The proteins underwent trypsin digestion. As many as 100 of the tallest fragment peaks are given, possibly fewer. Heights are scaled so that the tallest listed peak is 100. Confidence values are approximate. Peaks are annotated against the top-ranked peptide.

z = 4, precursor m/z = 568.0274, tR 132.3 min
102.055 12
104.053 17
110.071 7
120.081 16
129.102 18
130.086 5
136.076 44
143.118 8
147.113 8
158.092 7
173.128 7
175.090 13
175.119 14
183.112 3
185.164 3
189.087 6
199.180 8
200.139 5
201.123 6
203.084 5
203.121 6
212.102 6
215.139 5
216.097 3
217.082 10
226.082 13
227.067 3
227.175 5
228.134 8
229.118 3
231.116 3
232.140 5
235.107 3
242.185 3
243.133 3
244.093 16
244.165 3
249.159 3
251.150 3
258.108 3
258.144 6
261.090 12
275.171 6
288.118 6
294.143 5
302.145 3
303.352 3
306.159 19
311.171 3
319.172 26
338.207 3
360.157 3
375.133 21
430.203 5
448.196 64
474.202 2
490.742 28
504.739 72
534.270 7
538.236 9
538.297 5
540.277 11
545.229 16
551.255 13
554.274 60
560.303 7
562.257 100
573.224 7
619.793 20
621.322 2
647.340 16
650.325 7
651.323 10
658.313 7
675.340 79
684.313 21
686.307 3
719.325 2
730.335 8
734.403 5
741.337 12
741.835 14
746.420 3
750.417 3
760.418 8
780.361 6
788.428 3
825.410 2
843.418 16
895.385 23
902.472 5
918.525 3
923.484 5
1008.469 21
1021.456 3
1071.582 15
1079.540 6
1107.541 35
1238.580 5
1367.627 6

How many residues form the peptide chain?
19 residues long.

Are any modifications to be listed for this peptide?
Negative.

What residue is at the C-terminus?
R (arginine).

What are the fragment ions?
y1 175.119
y2 232.140
y3 319.172
y5 562.257
y6 675.340
y7 788.428
y8 902.472
b4 538.236
b5 651.323
b6 780.361
b7 895.385
b7(2+) 448.196
b8 1008.469
b8(2+) 504.739
b9 1107.541
b9(2+) 554.274
b10 1238.580
b10(2+) 619.793
b11 1367.627
b11(2+) 684.313
b12(2+) 741.337
y1-NH3 158.092
y3-NH3 302.145
y4-H2O 430.203
y4-NH3(2+) 216.097
y5-NH3 545.229
y6-NH3 658.313
a9 1079.540
internal ES-CO 189.087
internal IL-CO 199.180
internal NI-CO 200.139
internal DI-CO 201.123
internal VM-CO 203.121
internal IE-CO 215.139
internal ES 217.082
internal EN-H2O 226.082
internal IL 227.175
internal NI 228.134
internal DI 229.118
internal VM 231.116
internal IE 243.133
internal EN 244.093
internal HI 251.150
internal ME 261.090
internal VME 360.157
internal MEN 375.133
internal VMEN 474.202
immonium E 102.055
immonium M 104.053
immonium H 110.071
b12(2+) isotope 741.835

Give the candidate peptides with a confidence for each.
DREHIEDIVMENILNESGR
Posterior probability: 99%

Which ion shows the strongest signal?
The ion observed at m/z 562.257 is y5. It represents the last 5 residues (NESGR), charge 1+.

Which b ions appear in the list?
b4, b5, b6, b7, b8, b9, b10, b11 and b12.